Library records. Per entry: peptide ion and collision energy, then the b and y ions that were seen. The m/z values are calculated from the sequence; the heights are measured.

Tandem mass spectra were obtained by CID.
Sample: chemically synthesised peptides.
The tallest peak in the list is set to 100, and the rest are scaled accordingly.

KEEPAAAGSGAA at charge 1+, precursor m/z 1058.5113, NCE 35
387.187   4% (b3)
433.204   8% (y6)
555.277   9% (b5)
626.314   33% (b6)
672.331   81% (y9)
697.352   56% (b7)
754.373   25% (b8)
801.374   7% (y10)
841.405   58% (b9)
898.427   30% (b10)
930.416   5% (y11)
969.464   100% (b11)

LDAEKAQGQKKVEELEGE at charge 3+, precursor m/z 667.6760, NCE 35
205.082   4% (y2)
229.118   4% (b2)
300.155   2% (b3)
334.124   1% (y3)
429.198   3% (b4)
447.209   1% (y4)
471.238   2% (b9 2+)
530.780   2% (y9 2+)
535.285   2% (b10 2+)
557.293   5% (b5)
576.251   3% (y5)
594.809   5% (y10 2+)
599.333   16% (b11 2+)
623.320   12% (y11 2+)
628.330   11% (b6)
648.867   20% (b12 2+)
705.294   4% (y6)
713.388   8% (b13 2+)
722.868   8% (y13 2+)
756.389   4% (b7)
777.910   15% (b14 2+)
786.915   11% (y14 2+)
804.362   4% (y7)
813.410   10% (b8)
834.452   24% (b15 2+)
851.436   9% (y15 2+)
886.955   35% (y16 2+)
898.973   100% (b16 2+)
927.484   35% (b17 2+)
932.457   4% (y8)
941.469   8% (b9)
944.468   15% (y17 2+)
1069.564   1% (b10)

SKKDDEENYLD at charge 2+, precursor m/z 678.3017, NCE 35
216.134   2% (b2)
247.129   4% (y2)
344.229   2% (b3)
410.192   2% (y3)
459.256   3% (b4)
473.709   2% (b8 2+)
524.235   3% (y4)
555.241   19% (b9 2+)
570.738   1% (y9 2+)
574.283   12% (b5)
611.783   100% (b10 2+)
634.786   4% (y10 2+)
653.278   2% (y5)
703.326   6% (b6)
782.320   4% (y6)
832.368   11% (b7)
946.411   10% (b8)
1109.475   15% (b9)
1140.469   5% (y9)

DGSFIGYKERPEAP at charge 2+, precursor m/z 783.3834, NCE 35
260.088   3% (b3)
407.156   2% (b4)
413.203   4% (y4)
413.725   1% (y7 2+)
520.240   3% (b5)
523.767   4% (y9 2+)
569.304   9% (y5)
577.262   4% (b6)
580.309   7% (y10 2+)
625.812   4% (b11 2+)
653.843   11% (y11 2+)
690.333   20% (b12 2+)
697.359   7% (y12 2+)
698.347   16% (y6)
725.870   100% (y13 2+)
740.325   9% (b7)
826.442   15% (y7)
989.505   11% (y8)
997.463   6% (b9)
1046.526   40% (y9)
1153.564   10% (b10)
1159.611   8% (y10)
1306.679   1% (y11)
1379.659   1% (b12)
1450.733   2% (y13)

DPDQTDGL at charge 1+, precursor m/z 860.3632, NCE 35
304.150   1% (y3)
328.114   6% (b3)
405.198   3% (y4)
456.173   41% (b4)
533.257   12% (y5)
557.220   53% (b5)
648.284   10% (y6)
672.247   100% (b6)
729.269   71% (b7)
745.336   10% (y7)

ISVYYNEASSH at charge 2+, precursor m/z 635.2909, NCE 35
201.123   5% (b2)
243.109   3% (y2)
300.192   6% (b3)
330.141   14% (y3)
401.178   15% (y4)
404.167   1% (y7 2+)
463.255   11% (b4)
485.699   9% (y8 2+)
530.221   11% (y5)
535.233   39% (y9 2+)
578.749   8% (y10 2+)
626.318   21% (b5)
644.263   31% (y6)
740.361   5% (b6)
807.327   86% (y7)
869.404   6% (b7)
940.441   5% (b8)
970.390   100% (y8)
1027.473   2% (b9)
1069.458   41% (y9)
1156.491   13% (y10)